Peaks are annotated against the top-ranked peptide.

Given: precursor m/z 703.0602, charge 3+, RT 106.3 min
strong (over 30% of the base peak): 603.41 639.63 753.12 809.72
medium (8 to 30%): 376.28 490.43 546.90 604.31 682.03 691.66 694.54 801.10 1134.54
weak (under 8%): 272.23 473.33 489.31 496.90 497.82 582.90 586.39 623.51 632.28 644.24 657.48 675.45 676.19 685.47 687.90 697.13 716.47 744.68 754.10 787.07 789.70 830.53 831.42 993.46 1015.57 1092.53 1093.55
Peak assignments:
- y1, 376.28
- y2-NH3, 473.33
- y2, 490.43
- b8^2, 546.90
- y3-NH3, 586.39
- y3, 603.41
- y3+i, 604.31
- b10^2, 639.63
- b4, 694.54
- y4, 716.47
- b12^2, 753.12
- b13^2, 809.72
- y5, 830.53
- y5+i, 831.42
- b7, 993.46
- y7, 1015.57
- b8, 1092.53
Best hit: (+229.16)-MM(+15.99)SVVEAVNANIINK(+229.16) [50%]; alternatively (+229.16)-M(+15.99)MSVVEAVNANIINK(+229.16) [45%]
Source protein: Isoform 3 of Dystonin (DST, Q03001-3) | Protein positions: 2535-2549 | Observed mass: 2106.159 Da

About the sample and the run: Sample organism: Homo sapiens. Recorded for this sample: fraction: 18. Proteolysis was carried out with trypsin. How were the spectra acquired? On Orbitrap Fusion Lumos, using CID. Low-resolution MS/MS; allow 0.5 m/z on fragment masses.